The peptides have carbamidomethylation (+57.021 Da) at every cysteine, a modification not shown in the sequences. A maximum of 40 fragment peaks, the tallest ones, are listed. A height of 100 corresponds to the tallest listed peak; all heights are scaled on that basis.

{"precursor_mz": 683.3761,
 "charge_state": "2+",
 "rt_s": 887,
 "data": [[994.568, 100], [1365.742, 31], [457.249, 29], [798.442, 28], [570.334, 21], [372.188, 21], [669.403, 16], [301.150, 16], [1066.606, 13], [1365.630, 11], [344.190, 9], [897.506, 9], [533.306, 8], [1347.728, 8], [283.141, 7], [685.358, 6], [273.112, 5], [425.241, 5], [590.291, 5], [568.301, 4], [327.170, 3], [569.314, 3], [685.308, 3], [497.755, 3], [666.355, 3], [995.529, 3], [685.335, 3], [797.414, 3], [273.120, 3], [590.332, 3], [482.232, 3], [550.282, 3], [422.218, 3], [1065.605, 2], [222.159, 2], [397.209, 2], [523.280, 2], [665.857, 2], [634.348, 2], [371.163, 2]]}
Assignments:
mz,ion
457.249,y_4
570.334,y_5
669.403,y_6
798.442,y_7
897.506,y_8
994.568,y_9
1065.605,y_10
533.306,y_10++
590.332,y_11++
301.150,b_3
372.188,b_4
568.301,b_6
283.141,b_3-H2O
344.190,a_4
1365.742,precursor
273.120,SNA internal
397.209,APVE internal
425.241,PVEV internal
Peptide: VSNAPVEVLPNAR
Estimated probability: 99%
Mods: none
Molecular formula: C59H100N18O19
Bond coverage: 8 of 12
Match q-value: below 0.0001
From protein: phosphoglycolate phosphatase (Amuc_1462, B2UL11)
Precursor neutral mass: 1364.738 Da
Residues the ladder does not order: V1-S2, P10-R13

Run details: The sample under study is from Akkermansia muciniphila ATCC BAA-835. The sample: strain: ATCC BAA-835; treatment: monoculture; medium: BHI base medium; material: cell pellet; time: 24 h. Digestion: trypsin. Source instrument: timsTOF Pro.